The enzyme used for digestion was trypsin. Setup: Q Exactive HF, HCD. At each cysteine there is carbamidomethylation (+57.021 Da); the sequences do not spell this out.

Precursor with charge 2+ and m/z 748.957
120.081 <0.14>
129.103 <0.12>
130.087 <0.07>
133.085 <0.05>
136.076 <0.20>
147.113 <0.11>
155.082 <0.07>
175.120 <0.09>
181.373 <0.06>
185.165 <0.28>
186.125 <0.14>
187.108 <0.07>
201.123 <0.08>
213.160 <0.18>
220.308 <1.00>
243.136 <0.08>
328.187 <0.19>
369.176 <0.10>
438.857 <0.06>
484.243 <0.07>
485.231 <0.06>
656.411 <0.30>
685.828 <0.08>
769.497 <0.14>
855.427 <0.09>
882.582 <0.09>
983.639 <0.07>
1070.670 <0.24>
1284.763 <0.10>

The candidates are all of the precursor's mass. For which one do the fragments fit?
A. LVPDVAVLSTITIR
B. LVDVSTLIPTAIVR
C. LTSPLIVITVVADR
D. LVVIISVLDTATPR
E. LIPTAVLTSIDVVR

LVDVSTLIPTAIVR, labeled B. Matched b and y fragment ions: 3 for A, 9 for B, 1 for C, 3 for D and 1 for E.

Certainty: secure
Identified fragments:
656.411  y6+
185.165  a2+
1070.670  y10+
328.187  b3+
213.160  b2+
769.497  y7+
1284.763  y12+
882.582  y8+
175.120  y1+
983.639  y9+